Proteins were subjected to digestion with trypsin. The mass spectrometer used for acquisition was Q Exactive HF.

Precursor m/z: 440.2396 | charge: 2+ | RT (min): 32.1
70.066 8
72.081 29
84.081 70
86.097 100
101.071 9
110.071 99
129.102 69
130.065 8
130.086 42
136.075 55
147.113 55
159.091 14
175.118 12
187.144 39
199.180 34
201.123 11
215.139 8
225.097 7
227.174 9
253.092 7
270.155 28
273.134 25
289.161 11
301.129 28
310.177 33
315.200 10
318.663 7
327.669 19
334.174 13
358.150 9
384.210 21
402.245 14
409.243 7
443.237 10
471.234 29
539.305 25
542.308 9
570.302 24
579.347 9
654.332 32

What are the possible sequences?
HYGIVYK
ID confidence: confident
Competing matches: none found

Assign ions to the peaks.
  147.113 y(1)+
  310.177 y(2)+
  409.243 y(3)+
  579.347 y(5)+
  301.129 b(2)+
  358.150 b(3)+
  471.234 b(4)+
  570.302 b(5)+
  129.102 y(1)-H2O+
  130.086 y(1)-NH3+
  273.134 a(2)+
  443.237 a(4)+
  542.308 a(5)+
  334.174 YGI internal
  72.081 immonium V
  84.081 immonium K-NH3
  86.097 immonium L/I
  110.071 immonium H
  136.075 immonium Y

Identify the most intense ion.
The m/z 86.097 peak is immonium L/I, meaning the immonium ion of leucine or isoleucine.

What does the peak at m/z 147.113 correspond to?
m/z 147.113 = y(1)+; the last residue (K), charge 1+.

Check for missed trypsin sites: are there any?
No site was missed.